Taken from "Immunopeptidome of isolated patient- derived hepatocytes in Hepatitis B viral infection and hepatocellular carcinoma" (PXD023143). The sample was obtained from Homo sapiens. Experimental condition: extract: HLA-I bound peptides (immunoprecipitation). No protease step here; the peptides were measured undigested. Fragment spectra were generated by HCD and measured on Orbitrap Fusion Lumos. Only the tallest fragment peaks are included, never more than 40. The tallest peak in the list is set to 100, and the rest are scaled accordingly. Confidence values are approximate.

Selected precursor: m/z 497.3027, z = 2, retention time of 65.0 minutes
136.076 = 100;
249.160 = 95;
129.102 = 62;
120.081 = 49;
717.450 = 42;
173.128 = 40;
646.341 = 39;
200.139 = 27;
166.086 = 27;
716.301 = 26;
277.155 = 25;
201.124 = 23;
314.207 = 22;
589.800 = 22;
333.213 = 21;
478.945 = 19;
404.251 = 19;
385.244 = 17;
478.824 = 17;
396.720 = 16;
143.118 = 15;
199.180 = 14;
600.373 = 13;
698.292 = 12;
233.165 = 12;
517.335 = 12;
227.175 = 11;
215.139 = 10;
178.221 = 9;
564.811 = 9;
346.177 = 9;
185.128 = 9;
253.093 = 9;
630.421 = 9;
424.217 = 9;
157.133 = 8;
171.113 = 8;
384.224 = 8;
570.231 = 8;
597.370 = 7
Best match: YLSLIAKSV
Estimated confidence: near certain, 99%
Next best: nothing close
Chemical formula: C47H80N10O13 | Calculated mass: 992.5906 Da | Precursor error: +0.2 ppm | Share of listed intensity explained: 41% | Cleavages seen: 5 of 8 | Precursor neutral mass: 992.591 Da
Fragment assignments: 333.213 [y3], 404.251 [y4], 517.335 [y5], 630.421 [y6], 717.450 [y7], 277.155 [b2], 346.177 [b3-H2O], 249.160 [a2], 314.207 [int(LSL)], 385.244 [int(SLIA)], 136.076 [Imm-Y]